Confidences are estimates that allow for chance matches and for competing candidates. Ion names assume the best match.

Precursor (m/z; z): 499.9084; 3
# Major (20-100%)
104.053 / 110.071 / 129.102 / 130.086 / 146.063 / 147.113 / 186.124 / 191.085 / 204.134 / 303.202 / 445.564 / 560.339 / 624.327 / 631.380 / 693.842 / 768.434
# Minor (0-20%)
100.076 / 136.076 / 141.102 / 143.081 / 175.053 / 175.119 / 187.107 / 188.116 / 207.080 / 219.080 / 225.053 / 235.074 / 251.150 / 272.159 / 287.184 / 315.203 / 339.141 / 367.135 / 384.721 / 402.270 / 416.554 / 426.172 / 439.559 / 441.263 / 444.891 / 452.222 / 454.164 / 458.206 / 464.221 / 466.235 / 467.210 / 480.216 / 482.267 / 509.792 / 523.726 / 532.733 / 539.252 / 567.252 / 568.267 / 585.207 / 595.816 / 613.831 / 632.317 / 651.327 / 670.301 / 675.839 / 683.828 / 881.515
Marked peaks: nothing assigned
Hits: none found
Observed mass: 1496.703 Da

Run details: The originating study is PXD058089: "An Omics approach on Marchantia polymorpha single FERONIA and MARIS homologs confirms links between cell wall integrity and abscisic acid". The biological source of the sample is Marchantia polymorpha. Recorded for this sample: run type: fraction series; material: thallus with rhizoids; pooled conditions: Tak-1, Tak-2, Mpfer-1, Mpmri-1; extract: strong cation exchange fractionation; fraction: SCX fraction 8. Cleavage enzyme: trypsin. Mass spectrometer: Q Exactive Plus. Fragmentation method: HCD.